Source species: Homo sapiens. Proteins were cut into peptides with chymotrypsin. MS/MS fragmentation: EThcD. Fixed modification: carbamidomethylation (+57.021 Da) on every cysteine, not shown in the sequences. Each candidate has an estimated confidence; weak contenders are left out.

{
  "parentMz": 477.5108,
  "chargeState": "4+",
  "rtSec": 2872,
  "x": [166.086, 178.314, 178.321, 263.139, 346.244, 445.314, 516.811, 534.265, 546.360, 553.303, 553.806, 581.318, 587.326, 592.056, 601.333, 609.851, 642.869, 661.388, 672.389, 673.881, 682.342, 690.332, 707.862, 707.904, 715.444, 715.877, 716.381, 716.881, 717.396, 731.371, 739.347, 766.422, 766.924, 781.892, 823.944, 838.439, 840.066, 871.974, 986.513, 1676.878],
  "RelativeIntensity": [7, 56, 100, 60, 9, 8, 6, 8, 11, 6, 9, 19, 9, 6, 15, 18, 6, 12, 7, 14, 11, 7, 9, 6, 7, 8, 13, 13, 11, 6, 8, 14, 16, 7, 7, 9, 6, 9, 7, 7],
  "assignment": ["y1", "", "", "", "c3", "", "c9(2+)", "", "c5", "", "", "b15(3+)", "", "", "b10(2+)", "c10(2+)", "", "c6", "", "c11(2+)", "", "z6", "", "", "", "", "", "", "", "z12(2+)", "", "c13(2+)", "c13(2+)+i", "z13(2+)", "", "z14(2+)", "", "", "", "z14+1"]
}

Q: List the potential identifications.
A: SKLTVDKSRWQQGNIF 99%

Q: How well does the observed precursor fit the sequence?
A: Referenced to the computed m/z of 477.5088, the error is +4.2 ppm.

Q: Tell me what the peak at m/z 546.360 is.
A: m/z 546.360 is due to c5, that is, the first 5 residues (SKLTV), charge 1+.